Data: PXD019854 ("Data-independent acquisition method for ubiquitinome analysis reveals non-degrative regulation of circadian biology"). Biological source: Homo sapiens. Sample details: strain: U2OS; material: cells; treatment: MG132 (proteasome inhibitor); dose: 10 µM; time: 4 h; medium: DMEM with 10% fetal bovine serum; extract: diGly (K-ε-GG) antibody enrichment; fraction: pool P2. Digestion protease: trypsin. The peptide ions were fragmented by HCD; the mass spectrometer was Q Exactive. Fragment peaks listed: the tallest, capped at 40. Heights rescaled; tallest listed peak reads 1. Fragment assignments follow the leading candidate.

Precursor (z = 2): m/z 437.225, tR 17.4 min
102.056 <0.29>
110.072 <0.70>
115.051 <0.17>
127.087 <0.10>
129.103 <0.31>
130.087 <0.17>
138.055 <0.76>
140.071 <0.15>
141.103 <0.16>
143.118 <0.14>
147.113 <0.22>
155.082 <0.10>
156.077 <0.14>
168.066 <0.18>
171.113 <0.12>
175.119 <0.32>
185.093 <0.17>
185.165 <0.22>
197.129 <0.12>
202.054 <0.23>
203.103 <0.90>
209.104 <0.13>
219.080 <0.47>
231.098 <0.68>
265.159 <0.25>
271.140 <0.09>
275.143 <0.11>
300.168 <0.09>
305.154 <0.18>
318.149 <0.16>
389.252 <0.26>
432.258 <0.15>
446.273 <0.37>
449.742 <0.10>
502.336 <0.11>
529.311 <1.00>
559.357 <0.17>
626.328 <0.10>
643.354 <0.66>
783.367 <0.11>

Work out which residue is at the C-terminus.
Arginine, R.

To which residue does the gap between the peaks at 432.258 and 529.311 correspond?
The peaks are 97.053 apart, matching proline (P) with residue mass 97.053.

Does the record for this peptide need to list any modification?
No, nothing to report.

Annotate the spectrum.
y_5 = 529.31, a_2 = 203.10, b_2 = 231.10, y_6 = 643.35, y_1 = 175.12, immonium E = 102.06, y_5++ = 265.16, y_4 = 432.26, y_6-NH3 = 626.33

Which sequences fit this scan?
TENPGSIR, probability 99%

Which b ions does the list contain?
b2.

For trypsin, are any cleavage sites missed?
No.